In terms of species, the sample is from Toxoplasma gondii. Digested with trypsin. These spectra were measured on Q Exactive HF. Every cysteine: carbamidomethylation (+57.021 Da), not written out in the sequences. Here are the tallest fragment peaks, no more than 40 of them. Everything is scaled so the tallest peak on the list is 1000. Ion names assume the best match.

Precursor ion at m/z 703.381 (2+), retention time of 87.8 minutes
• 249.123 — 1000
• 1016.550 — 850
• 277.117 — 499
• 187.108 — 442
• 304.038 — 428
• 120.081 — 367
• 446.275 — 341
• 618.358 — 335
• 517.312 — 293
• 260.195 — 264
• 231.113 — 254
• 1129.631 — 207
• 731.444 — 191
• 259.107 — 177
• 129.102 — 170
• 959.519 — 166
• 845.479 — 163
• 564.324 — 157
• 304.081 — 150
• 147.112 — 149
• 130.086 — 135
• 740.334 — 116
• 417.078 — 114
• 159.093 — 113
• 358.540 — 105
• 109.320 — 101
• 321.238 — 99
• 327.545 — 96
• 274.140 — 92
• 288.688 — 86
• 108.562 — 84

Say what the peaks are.
147.11 is y1+, 260.20 is y2+, 446.28 is y3+, 517.31 is y4+, 618.36 is y5+, 731.44 is y6+, 845.48 is y7+, 959.52 is y8+, 1016.55 is y9+, 1129.63 is y10+, 277.12 is b2+, 129.10 is y1-H2O+, 130.09 is y1-NH3+, 259.11 is b2-H2O+, 249.12 is a2+, 120.08 is imm F, 159.09 is imm W

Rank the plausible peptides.
EFIGNNLTAWLK
Probability correct: 90%

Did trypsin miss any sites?
No site was missed.

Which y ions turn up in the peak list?
y1, y2, y3, y4, y5, y6, y7, y8, y9 and y10.

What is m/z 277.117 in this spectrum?
The signal at m/z 277.117 corresponds to b2+, namely the first 2 residues (EF), charge 1+.